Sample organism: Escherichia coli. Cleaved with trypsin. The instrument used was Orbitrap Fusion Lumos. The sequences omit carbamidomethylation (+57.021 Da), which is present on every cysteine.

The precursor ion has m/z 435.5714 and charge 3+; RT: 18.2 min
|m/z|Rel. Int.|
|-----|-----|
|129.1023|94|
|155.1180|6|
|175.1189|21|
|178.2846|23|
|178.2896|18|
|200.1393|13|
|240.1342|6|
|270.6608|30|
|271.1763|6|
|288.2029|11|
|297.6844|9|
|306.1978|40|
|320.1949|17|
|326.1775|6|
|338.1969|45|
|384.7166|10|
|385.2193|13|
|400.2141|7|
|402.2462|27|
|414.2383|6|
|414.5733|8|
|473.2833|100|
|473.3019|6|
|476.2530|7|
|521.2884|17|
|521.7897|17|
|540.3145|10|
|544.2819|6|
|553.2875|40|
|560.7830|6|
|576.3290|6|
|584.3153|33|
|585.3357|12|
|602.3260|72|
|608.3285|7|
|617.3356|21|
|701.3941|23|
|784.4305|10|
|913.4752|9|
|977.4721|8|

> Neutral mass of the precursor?
1303.692 Da, which is the difference m/z − 1.00728 multiplied by 3.

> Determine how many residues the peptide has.
The peptide is 11 residues long.

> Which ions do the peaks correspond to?
y1 (175.1189); y2 (288.2029); y3 (402.2462); y4 (473.2833); y5 (602.3260); y6 (701.3941); y8 (977.4721); y9 2+ (553.2875); y10 2+ (617.3356); b2 (200.1393); y2-NH3 (271.1763); y3-NH3 (385.2193); y5-H2O (584.3153); y7-CH4SO (784.4305); y8-CH4SO (913.4752); y9-CH4SO 2+ (521.2884); y9-H2O 2+ (544.2819); y10-CH4SO 2+ (585.3357); y10-H2O 2+ (608.3285); b5-CH4SO (540.3145); parent-CH4SO 3+ (414.2383); parent-CH4SO 3+ isotope (414.5733); y9-CH4SO 2+ isotope (521.7897)

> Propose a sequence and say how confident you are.
AKKEM[Oxidation]VEANLR
Match confidence: firm, 99%
Competing matches: none in contention

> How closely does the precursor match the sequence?
The theoretical m/z is 435.5712, which gives an error of +0.4 ppm.

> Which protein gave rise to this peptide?
RNA polymerase sigma factor RpoD (rpoD, P00579), residues 375 to 385.

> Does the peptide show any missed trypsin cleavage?
Missed after K2 and K3; count 2.